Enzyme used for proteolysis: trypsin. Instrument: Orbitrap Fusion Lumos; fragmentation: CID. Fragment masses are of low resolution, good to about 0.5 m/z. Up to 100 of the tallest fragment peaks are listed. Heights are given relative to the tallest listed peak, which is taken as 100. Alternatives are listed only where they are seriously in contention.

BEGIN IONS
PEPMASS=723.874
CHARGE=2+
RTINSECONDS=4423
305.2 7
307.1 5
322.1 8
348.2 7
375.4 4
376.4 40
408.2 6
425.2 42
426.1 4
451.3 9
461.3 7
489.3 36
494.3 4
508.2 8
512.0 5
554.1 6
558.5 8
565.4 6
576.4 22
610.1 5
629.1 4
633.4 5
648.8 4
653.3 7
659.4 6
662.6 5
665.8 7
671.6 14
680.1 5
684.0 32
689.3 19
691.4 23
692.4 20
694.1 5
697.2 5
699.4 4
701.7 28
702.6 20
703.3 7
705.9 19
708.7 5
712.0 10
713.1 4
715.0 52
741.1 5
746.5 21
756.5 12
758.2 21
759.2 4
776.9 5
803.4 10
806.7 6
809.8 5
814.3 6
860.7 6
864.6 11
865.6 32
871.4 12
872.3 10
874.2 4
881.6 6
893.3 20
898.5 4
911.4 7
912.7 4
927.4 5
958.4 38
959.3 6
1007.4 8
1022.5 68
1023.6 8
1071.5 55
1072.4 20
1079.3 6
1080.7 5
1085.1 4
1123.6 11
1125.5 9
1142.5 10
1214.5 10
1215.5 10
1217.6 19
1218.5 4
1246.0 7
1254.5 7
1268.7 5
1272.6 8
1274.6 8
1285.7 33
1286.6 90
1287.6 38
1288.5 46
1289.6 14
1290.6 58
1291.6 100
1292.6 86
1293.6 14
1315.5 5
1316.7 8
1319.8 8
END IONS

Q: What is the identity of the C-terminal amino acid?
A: Arginine, written R.

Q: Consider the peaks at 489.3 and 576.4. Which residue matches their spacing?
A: A residue mass of 87.0, that of serine (S), matches the observed gap of 87.1.

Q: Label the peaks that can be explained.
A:
| m/z | ion |
|---|---|
| 425.2 | y3+ |
| 554.1 | y4+ |
| 758.2 | y6+ |
| 871.4 | y7+ |
| 958.4 | y8+ |
| 1071.5 | y9+ |
| 376.4 | b1+ |
| 489.3 | b2+ |
| 576.4 | b3+ |
| 689.3 | b4+ |
| 746.5 | b5+ |
| 1022.5 | b7+ |
| 1123.6 | b8+ |
| 1272.6 | b9+ |
| 307.1 | y2-NH3+ |
| 408.2 | y3-NH3+ |
| 558.5 | b3-H2O+ |
| 671.6 | b4-H2O+ |
| 348.2 | a1+ |
| 461.3 | a2+ |
| 715.0 | prec-H2O++ |
| 426.1 | y3+ isotope |
| 759.2 | y6+ isotope |
| 959.3 | y8+ isotope |
| 1023.6 | b7+ isotope |
| 1072.4 | y9+ isotope |

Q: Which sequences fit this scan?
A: (tmtpro)-ALSIGFETC(mmts)R (very strong)

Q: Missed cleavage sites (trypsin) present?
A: None were missed.

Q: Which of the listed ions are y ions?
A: y3, y4, y6, y7, y8 and y9.

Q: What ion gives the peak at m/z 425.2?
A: m/z 425.2 represents y3+, namely the last 3 residues (TCR), charge 1+.

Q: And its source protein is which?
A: CD44 antigen (CD44, P16070), residues 69 to 78.